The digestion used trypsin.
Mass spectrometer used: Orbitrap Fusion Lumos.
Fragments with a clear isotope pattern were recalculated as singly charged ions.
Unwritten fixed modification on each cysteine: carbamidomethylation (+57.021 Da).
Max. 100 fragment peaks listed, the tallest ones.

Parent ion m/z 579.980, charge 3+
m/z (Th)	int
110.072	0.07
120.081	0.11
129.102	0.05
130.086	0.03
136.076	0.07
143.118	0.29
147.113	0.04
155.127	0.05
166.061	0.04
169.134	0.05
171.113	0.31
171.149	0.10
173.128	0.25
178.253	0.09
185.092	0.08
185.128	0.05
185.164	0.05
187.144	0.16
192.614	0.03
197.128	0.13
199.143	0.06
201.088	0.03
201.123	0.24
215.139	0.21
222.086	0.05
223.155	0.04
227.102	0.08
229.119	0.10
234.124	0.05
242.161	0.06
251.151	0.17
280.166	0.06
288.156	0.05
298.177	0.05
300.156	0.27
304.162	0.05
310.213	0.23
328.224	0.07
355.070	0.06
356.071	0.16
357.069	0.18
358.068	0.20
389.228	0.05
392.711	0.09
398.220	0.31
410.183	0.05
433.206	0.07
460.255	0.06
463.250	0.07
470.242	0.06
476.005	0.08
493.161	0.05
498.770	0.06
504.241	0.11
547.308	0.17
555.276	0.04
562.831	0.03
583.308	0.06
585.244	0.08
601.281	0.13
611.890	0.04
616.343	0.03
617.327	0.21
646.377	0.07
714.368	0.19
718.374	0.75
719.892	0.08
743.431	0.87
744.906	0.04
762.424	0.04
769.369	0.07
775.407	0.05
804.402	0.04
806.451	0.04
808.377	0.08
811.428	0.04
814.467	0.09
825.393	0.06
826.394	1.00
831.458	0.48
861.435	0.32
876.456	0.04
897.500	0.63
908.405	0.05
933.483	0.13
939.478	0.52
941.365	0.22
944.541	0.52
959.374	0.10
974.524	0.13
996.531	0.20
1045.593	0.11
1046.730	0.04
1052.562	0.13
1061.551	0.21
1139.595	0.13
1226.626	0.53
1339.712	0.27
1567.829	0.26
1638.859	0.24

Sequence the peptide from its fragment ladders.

Precursor: m/z 579.980; charge: 3+; neutral mass: 1736.918 Da.

y series from the C-terminal end, starting value H2O + H+ (19.018):
y1 155.127: +136.109 = K(+8.01)
y2 242.161: +87.034 = S
y3 389.228: +147.067 = F
y5 583.308: +194.080 = a mass that would fit G + H
y? 769.369: +186.061 = a mass that would fit W, or A + D, or E + G
y? 826.394: +57.025 = G
y? 939.478: +113.084 = L/I
y? 1052.562: +113.084 = L/I
y? 1139.595: +87.033 = S
y? 1226.626: +87.031 = S
y? 1339.712: +113.086 = L/I
y? 1567.829: +228.117 = a mass that would fit D + L/I, or E + V
y? 1638.859: +71.030 = A
From the last y ion up to MH+: 99.07 = V

b-ion series, N-terminus onward, starting at 1.007 (a proton):
b2 171.113: +170.106 = a mass that would fit A + V, or G + L/I
b3 300.156: +129.043 = E

Joining the ladders at b 300.156 and y 1339.712: 99.06 = V

Putting the steps together: VAEVLSSLLG[186.061][194.080]FSK(+8). This is not a full sequence. Leu and Ile weigh the same, so both are written L.

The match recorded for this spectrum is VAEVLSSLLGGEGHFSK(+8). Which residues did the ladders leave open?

- GE: calculated 186.064, observed 186.061
- GH: calculated 194.080, observed 194.080
Total: 1736.919 Da calculated, 1736.918 Da from the precursor.

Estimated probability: 99%
Fragment assignments:
110.072 → immonium H
120.081 → immonium F
143.118 → a2
155.127 → y1
171.113 → b2
242.161 → y2
288.156 → internal LSS
300.156 → b3
389.228 → y3
470.242 → y9(2+)
583.308 → y5
719.892 → y14(2+)
769.369 → y7
775.407 → y15-H2O(2+)
808.377 → y8-H2O
826.394 → y8
939.478 → y9
1052.562 → y10
1139.595 → y11
1226.626 → y12
1339.712 → y13
1567.829 → y15
1638.859 → y16